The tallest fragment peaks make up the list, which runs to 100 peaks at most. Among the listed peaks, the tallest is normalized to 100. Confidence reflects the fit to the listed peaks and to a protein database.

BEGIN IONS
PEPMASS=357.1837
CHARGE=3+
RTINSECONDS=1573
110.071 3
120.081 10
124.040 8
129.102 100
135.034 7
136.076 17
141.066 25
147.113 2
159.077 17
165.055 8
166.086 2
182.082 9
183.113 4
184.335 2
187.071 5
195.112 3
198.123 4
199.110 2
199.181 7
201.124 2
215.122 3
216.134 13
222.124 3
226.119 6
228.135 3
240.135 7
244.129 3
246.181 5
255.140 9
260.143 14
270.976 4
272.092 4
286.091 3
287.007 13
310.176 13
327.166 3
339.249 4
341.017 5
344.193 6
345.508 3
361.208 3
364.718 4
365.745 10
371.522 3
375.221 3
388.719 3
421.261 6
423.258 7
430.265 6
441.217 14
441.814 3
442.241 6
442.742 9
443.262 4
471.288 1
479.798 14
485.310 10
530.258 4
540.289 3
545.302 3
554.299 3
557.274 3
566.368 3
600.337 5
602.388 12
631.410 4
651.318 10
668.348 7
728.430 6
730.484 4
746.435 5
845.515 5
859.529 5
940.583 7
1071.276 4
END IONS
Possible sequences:
- GESKQVMKY	0.99
Molecular formula: C46H76N12O15S
Theoretical neutral mass: 1068.5274 Da
Matched intensity: 19%
Backbone bonds with an ion: 6 of 8
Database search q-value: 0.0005
Source protein: Utrophin (UTRN, P46939)
Position in protein: 2081-2089
Neutral mass: 1068.529 Da
Residues the ladder does not order: G1-E2, S3-K4
Peaks accounted for: 136.076 is imm(Y), 159.077 is a2, 441.217 is y3, 310.176 is y2, 651.318 is y5-NH3, 182.082 is y1, 668.348 is y5, 442.241 is y7++, 187.071 is b2, 530.258 is b5, 540.289 is y4

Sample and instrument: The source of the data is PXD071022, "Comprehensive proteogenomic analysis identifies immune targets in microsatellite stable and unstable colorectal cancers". Taxonomy: Homo sapiens. HLA class I immunopeptidomics of primary colorectal tumours was combined with matched RNA-seq. The aim was to find tumour-associated and aberrantly expressed tumour-specific antigens, and to test whether microsatellite-stable tumours are antigen poor compared with microsatellite-unstable ones. Each tumour gave one immunoprecipitation, injected twice. Conditions of this sample: material: primary tumor tissue (colon); clinical group: colorectal signet ring cell carcinoma; extract: HLA class I peptides (W6/32 immunoprecipitation). The peptides were measured without protease digestion. The instrument was Orbitrap Ascend.